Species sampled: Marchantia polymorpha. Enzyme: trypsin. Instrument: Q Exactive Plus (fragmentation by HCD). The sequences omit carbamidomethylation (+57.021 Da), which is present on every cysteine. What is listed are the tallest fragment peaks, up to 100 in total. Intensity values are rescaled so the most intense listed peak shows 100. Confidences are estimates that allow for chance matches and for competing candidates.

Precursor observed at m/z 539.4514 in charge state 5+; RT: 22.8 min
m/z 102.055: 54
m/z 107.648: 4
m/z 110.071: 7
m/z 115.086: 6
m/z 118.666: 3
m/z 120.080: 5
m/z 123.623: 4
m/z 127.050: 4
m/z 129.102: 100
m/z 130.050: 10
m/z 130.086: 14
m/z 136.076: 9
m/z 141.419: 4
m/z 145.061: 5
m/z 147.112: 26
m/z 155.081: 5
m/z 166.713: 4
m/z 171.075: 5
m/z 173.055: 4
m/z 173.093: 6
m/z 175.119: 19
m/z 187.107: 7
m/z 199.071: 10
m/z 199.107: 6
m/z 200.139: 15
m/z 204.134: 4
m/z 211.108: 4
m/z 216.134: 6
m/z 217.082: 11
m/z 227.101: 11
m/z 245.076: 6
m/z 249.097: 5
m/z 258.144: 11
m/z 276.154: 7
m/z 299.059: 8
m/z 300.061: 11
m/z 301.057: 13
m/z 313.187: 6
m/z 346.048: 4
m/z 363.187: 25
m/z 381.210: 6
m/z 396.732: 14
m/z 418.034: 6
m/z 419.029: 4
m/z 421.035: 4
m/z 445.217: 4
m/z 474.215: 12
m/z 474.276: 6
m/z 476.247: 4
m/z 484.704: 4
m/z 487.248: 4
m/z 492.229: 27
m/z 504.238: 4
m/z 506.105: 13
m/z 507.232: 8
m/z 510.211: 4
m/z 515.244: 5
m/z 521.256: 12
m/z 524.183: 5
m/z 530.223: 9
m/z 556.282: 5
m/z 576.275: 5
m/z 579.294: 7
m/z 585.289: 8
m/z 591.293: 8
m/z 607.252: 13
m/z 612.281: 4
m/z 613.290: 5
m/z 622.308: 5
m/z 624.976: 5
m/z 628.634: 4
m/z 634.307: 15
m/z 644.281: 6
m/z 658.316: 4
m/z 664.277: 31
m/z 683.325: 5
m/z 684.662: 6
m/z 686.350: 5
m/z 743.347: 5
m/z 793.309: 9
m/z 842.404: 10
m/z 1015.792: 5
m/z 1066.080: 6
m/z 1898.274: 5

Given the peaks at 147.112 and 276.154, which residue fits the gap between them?
Observed difference: 129.042. Matching residue: glutamate (E). Residue mass: 129.043.

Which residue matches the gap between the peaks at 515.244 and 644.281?
Peak-to-peak difference 129.037; matches glutamate (E), residue mass 129.043.

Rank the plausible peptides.
AKEDAEVVKGESKPESSEEGDESEK
Confidence: 99%

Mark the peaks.
147.112: y1
276.154: y2
363.187: y3
492.229: y4
607.252: y5
664.277: y6
793.309: y7
200.139: b2
515.244: b5
644.281: b6
743.347: b7
622.308: b12++
686.350: b13++
591.293: b17+++
634.307: b18+++
129.102: y1-H2O
130.086: y1-NH3
258.144: y2-H2O
173.093: y3-H2O++
474.215: y4-H2O
487.248: a5
313.187: internal SKP
102.055: immonium E

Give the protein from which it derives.
Uncharacterized protein (AXG93_4888s1070, A0A176VH96), residues 133 to 157.

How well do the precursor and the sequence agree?
The calculated value is m/z 539.4513, and the resulting error is +0.3 ppm.